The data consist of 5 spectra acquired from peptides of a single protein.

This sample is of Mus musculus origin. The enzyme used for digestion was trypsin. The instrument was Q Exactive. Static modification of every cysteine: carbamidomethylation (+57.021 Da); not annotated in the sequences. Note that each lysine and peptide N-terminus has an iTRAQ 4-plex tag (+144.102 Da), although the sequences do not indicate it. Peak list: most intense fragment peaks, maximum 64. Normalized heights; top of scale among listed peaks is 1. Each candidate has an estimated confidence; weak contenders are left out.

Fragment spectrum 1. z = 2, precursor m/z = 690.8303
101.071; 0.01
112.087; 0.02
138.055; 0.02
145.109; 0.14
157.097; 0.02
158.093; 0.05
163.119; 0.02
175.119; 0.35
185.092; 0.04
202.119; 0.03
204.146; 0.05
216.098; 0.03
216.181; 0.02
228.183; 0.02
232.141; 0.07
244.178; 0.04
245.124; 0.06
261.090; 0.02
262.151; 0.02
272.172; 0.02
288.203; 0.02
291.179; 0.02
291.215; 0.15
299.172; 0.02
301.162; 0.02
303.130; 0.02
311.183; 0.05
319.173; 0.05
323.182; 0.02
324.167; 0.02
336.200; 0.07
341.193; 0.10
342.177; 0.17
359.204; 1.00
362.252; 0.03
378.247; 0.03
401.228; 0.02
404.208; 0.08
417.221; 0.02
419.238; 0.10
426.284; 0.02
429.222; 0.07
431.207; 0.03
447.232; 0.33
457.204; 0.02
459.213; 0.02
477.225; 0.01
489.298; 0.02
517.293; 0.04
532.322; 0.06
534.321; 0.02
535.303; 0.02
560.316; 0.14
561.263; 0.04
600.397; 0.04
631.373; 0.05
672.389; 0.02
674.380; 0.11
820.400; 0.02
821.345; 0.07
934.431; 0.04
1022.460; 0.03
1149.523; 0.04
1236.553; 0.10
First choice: SSQIMESDPSR
Match confidence: 0.99
Fragment ions:
* 101.071 = imm(Q)
* 112.087 = imm(R-NH3)
* 145.109 = cleaved tag
* 157.097 = int PS-CO
* 158.093 = y1-NH3
* 175.119 = y1
* 185.092 = int PS
* 204.146 = a1
* 216.098 = int SQ
* 232.141 = b1
* 245.124 = y2-NH3
* 261.090 = int ME
* 262.151 = y2
* 291.179 = a2
* 301.162 = b2-H2O
* 319.173 = b2
* 341.193 = y3-H2O
* 342.177 = y3-NH3
* 359.204 = y3
* 419.238 = a3
* 429.222 = b3-H2O
* 447.232 = b3
* 457.204 = y4-NH3
* 532.322 = a4
* 560.316 = b4
* 561.263 = y5
* 820.400 = b6
* 821.345 = y7
* 934.431 = y8
* 1022.460 = b8
* 1149.523 = y10

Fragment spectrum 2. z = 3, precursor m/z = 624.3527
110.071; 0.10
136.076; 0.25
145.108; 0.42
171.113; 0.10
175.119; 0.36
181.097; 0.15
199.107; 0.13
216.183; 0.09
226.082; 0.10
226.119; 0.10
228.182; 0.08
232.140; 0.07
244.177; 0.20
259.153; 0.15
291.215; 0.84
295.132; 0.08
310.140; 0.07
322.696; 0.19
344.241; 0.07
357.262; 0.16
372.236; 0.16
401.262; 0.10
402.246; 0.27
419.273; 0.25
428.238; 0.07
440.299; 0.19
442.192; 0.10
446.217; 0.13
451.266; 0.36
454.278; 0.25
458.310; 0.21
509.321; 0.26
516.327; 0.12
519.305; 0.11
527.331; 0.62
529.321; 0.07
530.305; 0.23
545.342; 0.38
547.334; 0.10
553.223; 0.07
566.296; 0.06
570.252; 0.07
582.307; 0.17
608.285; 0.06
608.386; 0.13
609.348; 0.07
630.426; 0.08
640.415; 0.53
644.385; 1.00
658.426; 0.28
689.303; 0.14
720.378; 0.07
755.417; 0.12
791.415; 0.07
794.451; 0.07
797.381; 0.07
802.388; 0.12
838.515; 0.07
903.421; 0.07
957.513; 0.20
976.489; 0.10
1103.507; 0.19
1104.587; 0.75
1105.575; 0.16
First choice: VLTSLPTENQPQQK
Match confidence: 0.99
Fragment ions:
* 145.108 = cleaved tag
* 171.113 = int PT-CO
* 181.097 = int PT-H2O
* 199.107 = int PT
* 216.183 = a1
* 226.119 = int QP
* 244.177 = b1
* 291.215 = y1
* 322.696 = y4^2+
* 357.262 = b2
* 401.262 = y2-H2O
* 402.246 = y2-NH3
* 419.273 = y2
* 440.299 = b3-H2O
* 442.192 = int PTEN
* 458.310 = b3
* 527.331 = b4-H2O
* 529.321 = y3-H2O
* 530.305 = y3-NH3
* 545.342 = b4
* 547.334 = y3
* 570.252 = int PTENQ
* 640.415 = b5-H2O
* 644.385 = y4
* 658.426 = b5
* 755.417 = y5-NH3
* 838.515 = b7-H2O

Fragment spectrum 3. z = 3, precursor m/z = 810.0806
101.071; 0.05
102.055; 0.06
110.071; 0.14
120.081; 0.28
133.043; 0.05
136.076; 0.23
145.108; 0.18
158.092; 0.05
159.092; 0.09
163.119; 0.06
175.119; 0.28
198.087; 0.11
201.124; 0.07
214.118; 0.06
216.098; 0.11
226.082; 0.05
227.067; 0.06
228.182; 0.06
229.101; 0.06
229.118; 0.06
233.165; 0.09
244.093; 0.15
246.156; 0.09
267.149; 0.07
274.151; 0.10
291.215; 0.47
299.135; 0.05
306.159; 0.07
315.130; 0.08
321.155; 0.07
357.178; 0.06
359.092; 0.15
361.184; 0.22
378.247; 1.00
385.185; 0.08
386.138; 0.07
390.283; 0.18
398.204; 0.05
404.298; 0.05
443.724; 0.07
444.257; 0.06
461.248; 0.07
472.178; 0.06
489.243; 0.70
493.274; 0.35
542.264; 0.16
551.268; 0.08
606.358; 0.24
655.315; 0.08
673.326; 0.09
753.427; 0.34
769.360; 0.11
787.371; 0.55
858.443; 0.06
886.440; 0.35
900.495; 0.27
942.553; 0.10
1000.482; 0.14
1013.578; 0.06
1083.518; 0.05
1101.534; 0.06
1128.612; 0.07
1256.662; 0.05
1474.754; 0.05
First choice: TDQPSNVNTAQDLFFLDSK
Match confidence: 0.99
Fragment ions:
* 101.071 = imm(Q)
* 120.081 = imm(F)
* 145.108 = cleaved tag
* 198.087 = int NT-H2O
* 201.124 = int DL-CO
* 214.118 = int NV
* 216.098 = int NT
* 229.118 = int DL
* 244.093 = int DQ
* 246.156 = b1
* 291.215 = y1
* 299.135 = int PSN
* 315.130 = int AQD
* 357.178 = int QDL
* 361.184 = b2
* 378.247 = y2
* 398.204 = int PSNV
* 461.248 = a3
* 489.243 = b3
* 493.274 = y3
* 606.358 = y4
* 655.315 = b5-H2O
* 673.326 = b5
* 753.427 = y5
* 769.360 = b6-H2O
* 787.371 = b6
* 858.443 = a7
* 886.440 = b7
* 900.495 = y6
* 1000.482 = b8
* 1013.578 = y7
* 1083.518 = b9-H2O
* 1101.534 = b9
* 1128.612 = y8
* 1256.662 = y9

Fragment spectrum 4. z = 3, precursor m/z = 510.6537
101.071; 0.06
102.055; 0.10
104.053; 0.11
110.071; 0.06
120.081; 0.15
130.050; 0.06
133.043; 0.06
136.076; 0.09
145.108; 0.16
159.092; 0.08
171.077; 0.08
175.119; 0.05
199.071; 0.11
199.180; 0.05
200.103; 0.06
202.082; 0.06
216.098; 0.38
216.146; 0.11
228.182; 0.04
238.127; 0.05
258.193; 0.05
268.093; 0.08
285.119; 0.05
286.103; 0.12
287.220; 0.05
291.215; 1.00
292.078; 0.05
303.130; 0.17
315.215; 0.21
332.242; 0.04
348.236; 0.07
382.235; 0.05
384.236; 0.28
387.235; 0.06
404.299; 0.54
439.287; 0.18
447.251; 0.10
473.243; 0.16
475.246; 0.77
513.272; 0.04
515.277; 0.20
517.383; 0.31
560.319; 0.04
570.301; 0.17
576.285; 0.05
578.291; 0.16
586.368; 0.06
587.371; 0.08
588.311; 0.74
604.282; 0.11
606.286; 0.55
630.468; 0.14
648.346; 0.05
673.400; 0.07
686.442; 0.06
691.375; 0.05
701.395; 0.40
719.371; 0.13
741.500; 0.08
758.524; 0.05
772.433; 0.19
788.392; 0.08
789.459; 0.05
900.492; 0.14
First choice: LESNIAQLLLK
Match confidence: 0.99
Fragment ions:
* 101.071 = imm(Q)
* 102.055 = imm(E)
* 145.108 = cleaved tag
* 258.193 = b1
* 291.215 = y1
* 387.235 = b2
* 404.299 = y2
* 517.383 = y3
* 560.319 = a4
* 570.301 = b4-H2O
* 588.311 = b4
* 630.468 = y4
* 673.400 = a5
* 701.395 = b5
* 741.500 = y5-NH3
* 758.524 = y5
* 772.433 = b6
* 900.492 = b7

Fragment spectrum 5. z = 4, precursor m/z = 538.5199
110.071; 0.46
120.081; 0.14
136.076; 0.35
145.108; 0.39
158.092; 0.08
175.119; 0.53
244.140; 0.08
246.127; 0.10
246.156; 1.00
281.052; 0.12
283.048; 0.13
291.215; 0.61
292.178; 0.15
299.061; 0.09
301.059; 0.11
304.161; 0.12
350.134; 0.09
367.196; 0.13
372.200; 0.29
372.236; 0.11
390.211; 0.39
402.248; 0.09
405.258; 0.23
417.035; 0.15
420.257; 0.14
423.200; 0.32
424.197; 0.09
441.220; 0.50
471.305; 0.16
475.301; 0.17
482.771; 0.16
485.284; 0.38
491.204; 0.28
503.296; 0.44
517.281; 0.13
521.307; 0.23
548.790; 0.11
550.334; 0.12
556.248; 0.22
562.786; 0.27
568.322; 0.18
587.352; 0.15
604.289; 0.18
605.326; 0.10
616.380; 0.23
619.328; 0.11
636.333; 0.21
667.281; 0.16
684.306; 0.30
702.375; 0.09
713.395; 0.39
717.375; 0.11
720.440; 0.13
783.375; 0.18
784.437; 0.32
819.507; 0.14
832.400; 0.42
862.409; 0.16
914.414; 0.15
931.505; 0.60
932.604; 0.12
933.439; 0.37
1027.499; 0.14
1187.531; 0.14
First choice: SASILPNHCLMVQDHER
Match confidence: 0.99
Fragment ions:
* 110.071 = imm(H)
* 145.108 = cleaved tag
* 158.092 = y1-NH3
* 175.119 = y1
* 304.161 = y2
* 372.200 = b3-H2O
* 390.211 = b3
* 424.197 = y3-NH3
* 441.220 = y3
* 475.301 = a4
* 482.771 = b8^2+
* 485.284 = b4-H2O
* 503.296 = b4
* 556.248 = y4
* 562.786 = b9^2+
* 616.380 = b5
* 619.328 = b10^2+
* 667.281 = y5-NH3
* 684.306 = y5
* 783.375 = y6
* 914.414 = y7
* 1027.499 = y8
* 1187.531 = y9

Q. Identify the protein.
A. Spermatogenesis associated 31 subfamily E member 1 (Spata31e1, A0A1Y7VN40).

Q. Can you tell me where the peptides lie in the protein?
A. VLTSLPTENQPQQK (246-259), SASILPNHCLMVQDHER (297-313), SSQIMESDPSR (369-379), TDQPSNVNTAQDLFFLDSK (418-436), LESNIAQLLLK (441-451).

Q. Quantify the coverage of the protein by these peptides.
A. Of 1110 residues, they cover 72 (6%).